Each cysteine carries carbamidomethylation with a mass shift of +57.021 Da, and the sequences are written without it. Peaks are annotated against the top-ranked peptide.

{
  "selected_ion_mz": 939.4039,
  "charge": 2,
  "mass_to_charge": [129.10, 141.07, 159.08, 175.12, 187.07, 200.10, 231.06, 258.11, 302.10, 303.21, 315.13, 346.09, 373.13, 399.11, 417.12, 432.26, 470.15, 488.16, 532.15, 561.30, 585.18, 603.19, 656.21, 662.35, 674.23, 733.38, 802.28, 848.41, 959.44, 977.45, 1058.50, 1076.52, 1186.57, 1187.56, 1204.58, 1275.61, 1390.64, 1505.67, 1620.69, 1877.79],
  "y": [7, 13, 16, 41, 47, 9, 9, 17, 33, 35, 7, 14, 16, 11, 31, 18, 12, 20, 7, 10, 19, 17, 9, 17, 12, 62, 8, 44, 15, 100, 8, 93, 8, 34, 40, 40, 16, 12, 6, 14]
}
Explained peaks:
175.12 y1
303.21 y2
432.26 y3
561.30 y4
662.35 y5
733.38 y6
848.41 y7
977.45 y8
1076.52 y9
1204.58 y10
1275.61 y11
1390.64 y12
1505.67 y13
1620.69 y14
187.07 b2
258.11 b3
373.13 b4
488.16 b5
603.19 b6
674.23 b7
802.28 b8
959.44 y8-H2O
1058.50 y9-H2O
1186.57 y10-H2O
1187.56 y10-NH3
470.15 b5-H2O
585.18 b6-H2O
656.21 b7-H2O
159.08 a2
1877.79 prec
200.10 int(AQ)
231.06 int(DD)
302.10 int(DAD)
315.13 int(DAQ)
346.09 int(DDD)
417.12 int(DADD)
Proposed peptide: ADADDDAQVEDATEEKR, firm
Chemical formula: C73H116N22O36; Monoisotopic mass: 1876.7923 Da; Precursor mass error: +0.5 ppm; Intensity explained: 96%; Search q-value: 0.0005; Measured neutral mass: 1876.793 Da; Stretches of unproven order: A1-D2

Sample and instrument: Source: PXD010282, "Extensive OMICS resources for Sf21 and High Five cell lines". The study covers Spodoptera frugiperda and Trichoplusia ni. Experimental condition: strain: Sf21; material: cells; extract: tryptic peptides, high pH reversed-phase prefractionated; method: MaxQuant Andromeda peak list, HCD FTMS. Enzymatic digestion was performed using trypsin. Processing: isotope clusters collapsed and converted to charge 1; other peaks left as measured.